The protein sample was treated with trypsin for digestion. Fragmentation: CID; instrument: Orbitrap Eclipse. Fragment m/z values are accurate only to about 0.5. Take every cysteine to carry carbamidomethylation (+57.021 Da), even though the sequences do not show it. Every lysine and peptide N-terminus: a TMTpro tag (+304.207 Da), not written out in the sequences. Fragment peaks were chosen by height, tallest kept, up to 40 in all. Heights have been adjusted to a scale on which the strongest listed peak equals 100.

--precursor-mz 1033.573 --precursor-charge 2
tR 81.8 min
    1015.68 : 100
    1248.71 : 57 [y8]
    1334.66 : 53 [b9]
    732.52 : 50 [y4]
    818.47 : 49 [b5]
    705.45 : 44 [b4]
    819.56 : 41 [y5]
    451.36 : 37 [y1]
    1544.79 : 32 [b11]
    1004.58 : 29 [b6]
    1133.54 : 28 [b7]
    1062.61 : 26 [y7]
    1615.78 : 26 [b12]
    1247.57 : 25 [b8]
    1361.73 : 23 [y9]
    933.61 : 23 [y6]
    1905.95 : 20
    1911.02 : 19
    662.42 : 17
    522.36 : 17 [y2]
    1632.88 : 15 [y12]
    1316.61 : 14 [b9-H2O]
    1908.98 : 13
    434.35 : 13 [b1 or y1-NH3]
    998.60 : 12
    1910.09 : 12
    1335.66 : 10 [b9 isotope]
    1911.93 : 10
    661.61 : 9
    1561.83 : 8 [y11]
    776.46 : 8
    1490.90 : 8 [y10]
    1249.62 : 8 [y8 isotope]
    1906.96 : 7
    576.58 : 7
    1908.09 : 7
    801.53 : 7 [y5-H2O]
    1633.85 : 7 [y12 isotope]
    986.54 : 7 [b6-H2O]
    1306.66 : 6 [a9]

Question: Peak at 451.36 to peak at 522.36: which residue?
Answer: The gap is 71.00, which matches alanine (A), residue mass 71.04.

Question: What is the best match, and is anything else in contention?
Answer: EAAELWENSPIAK
P(correct): 0.99
Also possible: none found

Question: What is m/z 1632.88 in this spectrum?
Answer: The ion y12 gives the peak at m/z 1632.88; it corresponds to the last 12 residues (AAELWENSPIAK), charge 1+.

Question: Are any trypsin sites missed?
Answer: No, none.

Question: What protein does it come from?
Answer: Glutamine synthetase (J4032_23795, A0ABY3WNB6), residues 407 to 419; the same sequence is also encoded elsewhere (other genes: 1).